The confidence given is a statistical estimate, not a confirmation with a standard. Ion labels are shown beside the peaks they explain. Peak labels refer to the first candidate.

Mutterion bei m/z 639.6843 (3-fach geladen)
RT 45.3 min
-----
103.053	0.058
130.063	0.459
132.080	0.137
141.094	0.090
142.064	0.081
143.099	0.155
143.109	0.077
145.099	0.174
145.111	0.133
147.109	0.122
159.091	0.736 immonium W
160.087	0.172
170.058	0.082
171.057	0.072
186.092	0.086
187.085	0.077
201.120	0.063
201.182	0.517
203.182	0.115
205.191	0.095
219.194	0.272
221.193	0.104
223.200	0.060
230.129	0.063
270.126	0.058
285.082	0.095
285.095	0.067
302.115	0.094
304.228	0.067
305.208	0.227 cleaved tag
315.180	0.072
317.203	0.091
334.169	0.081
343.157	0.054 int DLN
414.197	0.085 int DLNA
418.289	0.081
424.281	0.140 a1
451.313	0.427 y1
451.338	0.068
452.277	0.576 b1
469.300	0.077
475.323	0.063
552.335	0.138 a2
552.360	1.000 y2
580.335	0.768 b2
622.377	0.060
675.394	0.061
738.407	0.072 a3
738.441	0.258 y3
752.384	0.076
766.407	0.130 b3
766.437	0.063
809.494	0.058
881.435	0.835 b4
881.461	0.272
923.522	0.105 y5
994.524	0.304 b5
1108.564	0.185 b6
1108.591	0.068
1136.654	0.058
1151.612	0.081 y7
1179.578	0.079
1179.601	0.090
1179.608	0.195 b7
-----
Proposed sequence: (itraq8)-FQWDLNAWTK(itraq8)
Assignment confidence: 0.99
Modified residues: an iTRAQ 8-plex tag on the N-terminus and an iTRAQ 8-plex tag on K10 | Calculated mass: 1916.0406 Da | Explained intensity: 55% | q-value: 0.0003 | From protein: Transcription intermediary factor 1-beta (Trim28, Q62318) | Protein positions: 392-401 | Taxon: Mus musculus

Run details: Sample: Mus musculus. Recorded for this sample: material: cultured fibroblast cells; time: 24 h treatment; medium: DMEM with 10% fetal bovine serum; mixed in run: normal NIH-3T3 and Ras-transformed NIH-3T3 cells treated with vehicle (DMSO), geldanamycin, PU-H71 or pochoxime A. Proteins were subjected to digestion with trypsin. Which instrument? TripleTOF 5600.